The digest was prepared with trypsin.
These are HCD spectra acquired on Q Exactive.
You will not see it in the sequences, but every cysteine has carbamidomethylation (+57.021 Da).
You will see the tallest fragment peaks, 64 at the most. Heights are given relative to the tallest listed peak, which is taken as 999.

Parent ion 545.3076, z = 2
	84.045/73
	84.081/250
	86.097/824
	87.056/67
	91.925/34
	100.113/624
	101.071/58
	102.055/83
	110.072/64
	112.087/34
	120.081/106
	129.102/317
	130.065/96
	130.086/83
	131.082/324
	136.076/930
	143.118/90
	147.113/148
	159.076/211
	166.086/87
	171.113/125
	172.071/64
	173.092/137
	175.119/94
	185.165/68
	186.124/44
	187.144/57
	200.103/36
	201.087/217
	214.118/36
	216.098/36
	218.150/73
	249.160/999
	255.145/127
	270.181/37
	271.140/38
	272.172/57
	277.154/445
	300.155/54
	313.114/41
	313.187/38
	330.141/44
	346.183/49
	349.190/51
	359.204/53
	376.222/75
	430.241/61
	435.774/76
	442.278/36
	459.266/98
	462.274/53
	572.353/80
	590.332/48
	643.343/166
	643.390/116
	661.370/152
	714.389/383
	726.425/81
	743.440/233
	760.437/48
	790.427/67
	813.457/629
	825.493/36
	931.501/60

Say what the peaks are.
  175.119 y1
  272.172 y2
  359.204 y3
  430.241 y4
  714.389 y7
  813.457 y8
  277.154 b2
  376.222 b3
  255.145 y2-NH3
  249.160 a2
  143.118 internal VA-CO
  171.113 internal VA
  186.124 internal VN-CO
  214.118 internal VN
  270.181 internal VAV
  86.097 imm. L/I
  87.056 imm. N
  112.087 imm. R-NH3
  136.076 imm. Y

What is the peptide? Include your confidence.
YIVAVNASPR, probability 99%
Looks chimeric with: SAGNVAQLMAK/2 at m/z 545.29, with y1 147.113, b2 159.076, b3 216.098, y2 218.150, b4 330.141, y3 349.190, y4 462.274, y5 590.332, y6 661.370, y7 760.437, y9 931.501